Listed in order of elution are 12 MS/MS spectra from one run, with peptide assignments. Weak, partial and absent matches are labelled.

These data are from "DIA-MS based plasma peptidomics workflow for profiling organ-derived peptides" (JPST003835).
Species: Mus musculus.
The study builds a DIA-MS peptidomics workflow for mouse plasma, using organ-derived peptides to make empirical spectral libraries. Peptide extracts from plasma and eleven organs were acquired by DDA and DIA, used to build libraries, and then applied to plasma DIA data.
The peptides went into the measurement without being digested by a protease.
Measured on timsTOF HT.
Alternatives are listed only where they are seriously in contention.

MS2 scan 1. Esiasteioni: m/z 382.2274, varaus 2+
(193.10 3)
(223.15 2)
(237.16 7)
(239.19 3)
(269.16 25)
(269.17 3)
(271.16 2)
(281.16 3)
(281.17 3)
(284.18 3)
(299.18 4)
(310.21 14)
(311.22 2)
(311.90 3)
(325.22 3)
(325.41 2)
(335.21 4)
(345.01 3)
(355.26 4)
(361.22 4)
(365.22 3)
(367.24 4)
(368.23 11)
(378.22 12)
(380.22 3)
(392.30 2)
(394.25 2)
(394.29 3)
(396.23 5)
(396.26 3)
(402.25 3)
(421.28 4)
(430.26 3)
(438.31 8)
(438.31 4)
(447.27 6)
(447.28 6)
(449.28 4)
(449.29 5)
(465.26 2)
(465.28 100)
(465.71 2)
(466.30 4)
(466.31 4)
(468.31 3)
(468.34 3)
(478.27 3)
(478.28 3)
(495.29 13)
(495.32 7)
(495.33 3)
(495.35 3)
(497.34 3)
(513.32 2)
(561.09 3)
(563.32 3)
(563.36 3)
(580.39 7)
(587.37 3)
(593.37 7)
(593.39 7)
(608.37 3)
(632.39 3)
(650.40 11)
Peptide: none found

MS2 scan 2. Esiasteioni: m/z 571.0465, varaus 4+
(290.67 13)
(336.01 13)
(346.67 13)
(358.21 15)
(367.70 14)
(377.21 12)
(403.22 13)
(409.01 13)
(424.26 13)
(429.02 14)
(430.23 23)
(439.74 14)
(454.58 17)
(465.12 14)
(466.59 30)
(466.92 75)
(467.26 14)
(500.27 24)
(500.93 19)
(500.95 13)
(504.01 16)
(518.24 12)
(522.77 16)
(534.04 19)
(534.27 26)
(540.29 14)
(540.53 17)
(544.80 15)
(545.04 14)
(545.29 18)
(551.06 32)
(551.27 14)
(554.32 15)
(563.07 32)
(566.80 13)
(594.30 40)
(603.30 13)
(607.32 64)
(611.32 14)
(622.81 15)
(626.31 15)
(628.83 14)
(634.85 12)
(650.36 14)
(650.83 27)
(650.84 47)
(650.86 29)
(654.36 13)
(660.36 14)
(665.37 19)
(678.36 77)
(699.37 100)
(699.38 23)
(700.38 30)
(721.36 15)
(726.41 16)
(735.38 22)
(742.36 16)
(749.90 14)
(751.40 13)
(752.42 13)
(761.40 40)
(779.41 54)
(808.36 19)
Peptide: no reliable match

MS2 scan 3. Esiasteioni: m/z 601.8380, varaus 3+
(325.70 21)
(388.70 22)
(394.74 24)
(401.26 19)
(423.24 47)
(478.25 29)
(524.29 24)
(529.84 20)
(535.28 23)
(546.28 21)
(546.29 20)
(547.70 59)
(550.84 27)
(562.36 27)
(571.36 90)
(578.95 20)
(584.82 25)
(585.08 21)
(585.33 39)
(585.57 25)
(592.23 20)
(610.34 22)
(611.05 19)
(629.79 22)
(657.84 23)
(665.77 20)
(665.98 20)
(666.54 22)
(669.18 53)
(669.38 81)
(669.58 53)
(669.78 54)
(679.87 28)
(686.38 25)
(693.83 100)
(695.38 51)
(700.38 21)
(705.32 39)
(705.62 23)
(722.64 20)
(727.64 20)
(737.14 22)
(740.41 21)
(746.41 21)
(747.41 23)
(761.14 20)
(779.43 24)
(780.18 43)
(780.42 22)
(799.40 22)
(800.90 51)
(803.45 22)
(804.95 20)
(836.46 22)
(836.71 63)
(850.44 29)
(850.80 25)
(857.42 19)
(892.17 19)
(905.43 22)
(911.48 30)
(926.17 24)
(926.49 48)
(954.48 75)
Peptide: unidentified

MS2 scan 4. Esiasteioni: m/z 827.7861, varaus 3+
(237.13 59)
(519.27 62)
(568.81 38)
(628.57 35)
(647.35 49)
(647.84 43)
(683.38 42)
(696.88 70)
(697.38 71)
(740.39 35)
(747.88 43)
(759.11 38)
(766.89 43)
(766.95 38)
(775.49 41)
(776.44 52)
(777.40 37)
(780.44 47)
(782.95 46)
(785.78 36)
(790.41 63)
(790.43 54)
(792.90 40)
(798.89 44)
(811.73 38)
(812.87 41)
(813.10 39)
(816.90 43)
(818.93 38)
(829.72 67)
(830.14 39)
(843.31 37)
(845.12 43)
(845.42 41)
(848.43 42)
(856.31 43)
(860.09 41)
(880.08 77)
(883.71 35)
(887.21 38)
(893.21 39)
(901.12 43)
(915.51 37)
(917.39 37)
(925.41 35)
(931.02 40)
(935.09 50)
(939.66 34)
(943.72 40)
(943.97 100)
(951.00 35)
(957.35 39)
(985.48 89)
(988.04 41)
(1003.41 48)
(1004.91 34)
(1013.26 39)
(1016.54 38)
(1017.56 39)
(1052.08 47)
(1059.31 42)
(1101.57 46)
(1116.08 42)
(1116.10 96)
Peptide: no confident match

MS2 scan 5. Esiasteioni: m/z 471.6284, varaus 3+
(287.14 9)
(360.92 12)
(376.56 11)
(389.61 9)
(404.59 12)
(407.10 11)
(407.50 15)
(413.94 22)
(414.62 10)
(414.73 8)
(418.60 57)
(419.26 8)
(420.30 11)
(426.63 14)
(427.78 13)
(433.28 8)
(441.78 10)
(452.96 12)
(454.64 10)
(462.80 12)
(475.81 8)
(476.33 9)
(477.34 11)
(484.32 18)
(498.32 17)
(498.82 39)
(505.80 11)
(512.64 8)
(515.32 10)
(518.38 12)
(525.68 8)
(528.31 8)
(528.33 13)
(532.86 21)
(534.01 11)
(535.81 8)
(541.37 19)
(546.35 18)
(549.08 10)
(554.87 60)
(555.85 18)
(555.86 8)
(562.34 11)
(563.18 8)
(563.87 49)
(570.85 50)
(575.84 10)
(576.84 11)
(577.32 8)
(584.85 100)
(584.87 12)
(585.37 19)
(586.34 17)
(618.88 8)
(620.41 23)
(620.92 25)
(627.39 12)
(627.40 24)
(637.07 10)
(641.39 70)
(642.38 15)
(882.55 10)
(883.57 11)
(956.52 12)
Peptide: [+42.0106]-MLQKREKVLLL
Match probability: 95%
Ion assignments:
ion	m/z
b2	287.14
y10^3	413.94
b6^2	414.73
b8^2	528.31
y9-H2O^2	554.87
y9^2	563.87
b9-H2O^2	575.84
b9^2	584.85
y10^2	620.41
y10^2 iso1	620.92
b10^2	641.39
b7	956.52

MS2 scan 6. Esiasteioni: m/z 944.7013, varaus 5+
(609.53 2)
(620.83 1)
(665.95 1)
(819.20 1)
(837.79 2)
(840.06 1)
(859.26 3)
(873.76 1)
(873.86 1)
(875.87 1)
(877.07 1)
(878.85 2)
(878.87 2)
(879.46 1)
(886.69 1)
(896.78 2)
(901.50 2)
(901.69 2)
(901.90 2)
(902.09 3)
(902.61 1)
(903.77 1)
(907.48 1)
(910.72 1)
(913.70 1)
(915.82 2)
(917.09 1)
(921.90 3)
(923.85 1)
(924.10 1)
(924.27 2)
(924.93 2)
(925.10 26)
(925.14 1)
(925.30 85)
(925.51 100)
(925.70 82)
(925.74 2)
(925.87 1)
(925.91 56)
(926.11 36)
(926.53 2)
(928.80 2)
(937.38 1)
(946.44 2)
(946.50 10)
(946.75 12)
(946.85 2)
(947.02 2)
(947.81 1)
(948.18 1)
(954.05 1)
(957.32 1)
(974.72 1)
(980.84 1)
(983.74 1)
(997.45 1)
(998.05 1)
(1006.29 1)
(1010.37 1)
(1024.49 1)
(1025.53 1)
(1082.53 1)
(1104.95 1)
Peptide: no peptide assigned

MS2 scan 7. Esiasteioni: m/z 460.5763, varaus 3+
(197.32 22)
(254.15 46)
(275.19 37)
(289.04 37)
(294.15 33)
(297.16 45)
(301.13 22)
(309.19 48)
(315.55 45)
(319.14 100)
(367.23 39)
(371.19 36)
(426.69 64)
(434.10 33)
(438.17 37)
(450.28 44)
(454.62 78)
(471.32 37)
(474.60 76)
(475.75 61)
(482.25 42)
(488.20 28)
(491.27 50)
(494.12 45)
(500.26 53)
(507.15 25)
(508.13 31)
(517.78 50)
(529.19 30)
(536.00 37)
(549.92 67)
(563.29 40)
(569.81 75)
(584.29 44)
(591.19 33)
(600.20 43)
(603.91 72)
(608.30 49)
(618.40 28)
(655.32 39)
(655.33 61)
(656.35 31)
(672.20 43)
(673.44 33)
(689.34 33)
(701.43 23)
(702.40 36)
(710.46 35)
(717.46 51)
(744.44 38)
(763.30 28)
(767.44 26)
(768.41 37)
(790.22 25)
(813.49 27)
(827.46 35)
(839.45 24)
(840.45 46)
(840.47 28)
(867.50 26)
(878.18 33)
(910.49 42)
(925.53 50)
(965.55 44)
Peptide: unassigned

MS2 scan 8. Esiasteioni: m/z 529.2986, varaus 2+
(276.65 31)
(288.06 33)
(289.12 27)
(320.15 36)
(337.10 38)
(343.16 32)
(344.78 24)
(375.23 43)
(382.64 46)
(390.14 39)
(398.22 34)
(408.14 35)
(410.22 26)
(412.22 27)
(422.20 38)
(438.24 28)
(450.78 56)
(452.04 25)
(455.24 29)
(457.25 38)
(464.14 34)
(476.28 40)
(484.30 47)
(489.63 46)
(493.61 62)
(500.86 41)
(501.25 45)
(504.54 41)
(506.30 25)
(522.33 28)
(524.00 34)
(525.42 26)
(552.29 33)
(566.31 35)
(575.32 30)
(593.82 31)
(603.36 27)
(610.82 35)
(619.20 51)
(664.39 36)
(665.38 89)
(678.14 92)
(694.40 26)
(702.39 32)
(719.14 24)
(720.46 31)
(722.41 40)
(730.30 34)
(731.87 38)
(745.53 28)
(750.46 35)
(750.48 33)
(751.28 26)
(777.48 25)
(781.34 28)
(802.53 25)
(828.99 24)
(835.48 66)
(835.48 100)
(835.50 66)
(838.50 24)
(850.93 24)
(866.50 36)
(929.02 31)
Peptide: GHFIPILGFG
Match probability: 55%
Runners-up: anything else, probability 45%
Ion assignments:
ion	m/z
b5^2	276.65
b4	455.24
y5	506.30
b5	552.29
y6	603.36
b6	665.38
b8	835.48

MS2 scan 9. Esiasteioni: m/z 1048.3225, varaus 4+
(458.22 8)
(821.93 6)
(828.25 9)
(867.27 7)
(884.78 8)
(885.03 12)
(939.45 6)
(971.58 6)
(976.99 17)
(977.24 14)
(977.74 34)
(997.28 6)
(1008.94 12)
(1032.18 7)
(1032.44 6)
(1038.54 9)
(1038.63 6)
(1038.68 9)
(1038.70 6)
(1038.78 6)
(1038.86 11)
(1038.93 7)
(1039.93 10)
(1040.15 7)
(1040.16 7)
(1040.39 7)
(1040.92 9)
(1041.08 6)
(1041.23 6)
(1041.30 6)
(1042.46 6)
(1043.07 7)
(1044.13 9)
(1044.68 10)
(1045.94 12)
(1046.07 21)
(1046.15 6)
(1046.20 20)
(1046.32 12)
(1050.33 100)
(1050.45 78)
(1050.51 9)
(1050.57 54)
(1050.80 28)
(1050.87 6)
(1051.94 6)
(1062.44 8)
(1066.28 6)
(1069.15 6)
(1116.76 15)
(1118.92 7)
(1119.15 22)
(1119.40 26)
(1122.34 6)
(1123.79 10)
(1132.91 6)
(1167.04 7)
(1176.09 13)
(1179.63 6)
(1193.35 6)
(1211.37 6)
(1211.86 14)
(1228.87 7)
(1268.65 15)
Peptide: none found

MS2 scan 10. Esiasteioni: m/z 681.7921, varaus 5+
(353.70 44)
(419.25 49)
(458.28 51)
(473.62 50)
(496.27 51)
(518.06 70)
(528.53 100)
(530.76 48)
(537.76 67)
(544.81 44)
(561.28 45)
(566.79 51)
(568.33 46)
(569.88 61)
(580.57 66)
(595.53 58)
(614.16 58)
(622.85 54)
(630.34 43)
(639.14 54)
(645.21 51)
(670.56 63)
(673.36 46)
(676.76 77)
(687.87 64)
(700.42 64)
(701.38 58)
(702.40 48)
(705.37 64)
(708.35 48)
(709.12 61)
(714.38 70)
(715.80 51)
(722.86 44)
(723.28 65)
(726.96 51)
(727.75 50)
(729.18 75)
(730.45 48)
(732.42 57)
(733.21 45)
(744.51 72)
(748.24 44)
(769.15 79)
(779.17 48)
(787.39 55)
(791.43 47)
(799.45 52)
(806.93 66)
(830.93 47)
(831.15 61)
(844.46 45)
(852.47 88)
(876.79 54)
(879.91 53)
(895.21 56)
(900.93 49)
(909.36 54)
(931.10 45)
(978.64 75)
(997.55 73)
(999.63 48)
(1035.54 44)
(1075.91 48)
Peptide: not identified

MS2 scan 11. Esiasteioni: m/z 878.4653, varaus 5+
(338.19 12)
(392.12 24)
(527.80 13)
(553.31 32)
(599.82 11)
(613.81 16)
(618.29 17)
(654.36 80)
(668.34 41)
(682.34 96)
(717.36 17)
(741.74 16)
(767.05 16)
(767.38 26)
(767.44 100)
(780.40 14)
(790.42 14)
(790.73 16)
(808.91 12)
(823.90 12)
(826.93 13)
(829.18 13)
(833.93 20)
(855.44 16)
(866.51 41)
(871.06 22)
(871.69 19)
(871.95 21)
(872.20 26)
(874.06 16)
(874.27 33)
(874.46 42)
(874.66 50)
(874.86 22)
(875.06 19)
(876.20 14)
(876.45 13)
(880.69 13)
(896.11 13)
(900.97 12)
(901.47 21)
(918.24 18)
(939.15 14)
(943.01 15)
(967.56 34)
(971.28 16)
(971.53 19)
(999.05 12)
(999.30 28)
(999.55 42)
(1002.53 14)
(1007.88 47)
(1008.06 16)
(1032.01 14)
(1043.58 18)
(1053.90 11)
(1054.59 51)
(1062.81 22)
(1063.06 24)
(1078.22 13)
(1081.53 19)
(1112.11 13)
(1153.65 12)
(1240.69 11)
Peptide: not identified

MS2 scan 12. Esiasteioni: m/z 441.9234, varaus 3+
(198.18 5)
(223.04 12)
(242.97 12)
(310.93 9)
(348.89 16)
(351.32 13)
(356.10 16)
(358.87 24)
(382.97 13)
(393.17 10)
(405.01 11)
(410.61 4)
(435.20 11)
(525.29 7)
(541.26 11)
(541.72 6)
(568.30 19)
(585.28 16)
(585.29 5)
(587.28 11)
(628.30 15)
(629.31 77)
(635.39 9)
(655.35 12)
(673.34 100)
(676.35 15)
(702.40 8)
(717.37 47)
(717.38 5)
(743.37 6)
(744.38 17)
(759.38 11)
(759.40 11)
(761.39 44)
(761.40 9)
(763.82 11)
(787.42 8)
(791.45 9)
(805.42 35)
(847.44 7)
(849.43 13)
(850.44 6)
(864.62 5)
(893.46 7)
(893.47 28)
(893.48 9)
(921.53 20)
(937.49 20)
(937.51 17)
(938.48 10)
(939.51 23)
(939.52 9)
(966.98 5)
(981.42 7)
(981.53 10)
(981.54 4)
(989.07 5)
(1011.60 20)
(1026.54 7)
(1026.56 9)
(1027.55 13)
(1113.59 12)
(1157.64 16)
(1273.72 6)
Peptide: no reliable match